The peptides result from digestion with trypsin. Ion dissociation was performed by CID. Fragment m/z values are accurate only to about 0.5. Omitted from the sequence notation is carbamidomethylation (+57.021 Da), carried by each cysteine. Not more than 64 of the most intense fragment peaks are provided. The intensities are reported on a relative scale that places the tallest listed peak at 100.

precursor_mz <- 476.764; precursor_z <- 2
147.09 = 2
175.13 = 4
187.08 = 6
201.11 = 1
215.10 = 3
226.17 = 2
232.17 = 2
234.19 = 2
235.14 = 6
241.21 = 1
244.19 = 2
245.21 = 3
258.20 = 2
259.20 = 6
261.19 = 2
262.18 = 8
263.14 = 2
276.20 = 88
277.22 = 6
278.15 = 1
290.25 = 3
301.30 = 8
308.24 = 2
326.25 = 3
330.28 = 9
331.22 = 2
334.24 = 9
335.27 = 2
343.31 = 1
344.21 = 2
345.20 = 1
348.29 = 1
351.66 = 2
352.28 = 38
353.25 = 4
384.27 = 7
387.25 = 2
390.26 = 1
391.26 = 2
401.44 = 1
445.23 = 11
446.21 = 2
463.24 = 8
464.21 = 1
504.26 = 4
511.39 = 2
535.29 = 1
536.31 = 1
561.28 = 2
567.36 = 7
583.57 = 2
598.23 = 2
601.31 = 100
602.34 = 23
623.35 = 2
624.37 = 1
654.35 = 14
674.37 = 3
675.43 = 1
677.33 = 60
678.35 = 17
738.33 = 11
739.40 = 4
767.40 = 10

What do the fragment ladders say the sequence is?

In neutral form, the 2+ precursor at m/z 476.764 has a mass of 951.513 Da.

y series | from C-terminus | start H2O + H+ (19.018):
y1 175.13: +156.11 = R
y2 276.20: +101.07 = T
y3 391.26: +115.06 = D
y4 504.26: +113.00 = L/I
y5 601.31: +97.05 = P
y6 738.33: +137.02 = H
Gap between the last y ion and the whole peptide (MH+): 214.19 = possibly D + V, or L/I + T

b ladder, read from the N-terminal end, beginning with a proton (1.007):
b2 215.10: +214.09 = possibly D + V, or L/I + T
b3 352.28: +137.18 = H
b 677.33: +325.05 = a gap that this step does not resolve
MH+ minus water minus the last b ion: 257.18 = possibly A + W, or C(+57.02) + P, or E + K/Q, or R + T

That gives <214.09>HPLDTR; these steps do not settle the rest. L stands for leucine or isoleucine, which have the same mass.

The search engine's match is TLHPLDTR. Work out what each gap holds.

214.09: TL, 214.132 by calculation
The peptide's calculated mass is 951.514 Da.

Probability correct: 0.99
Peak labels:
175.13: y1
187.08: a2
215.10: b2
258.20: y2-H2O
259.20: y2-NH3
276.20: y2
301.30: y5++
330.28: b6-H2O++
334.24: b3-H2O
352.28: b3
353.25: b3 iso1
391.26: y3
504.26: y4
601.31: y5
602.34: y5 iso1
677.33: b6
678.35: b6 iso1
738.33: y6
739.40: y6 iso1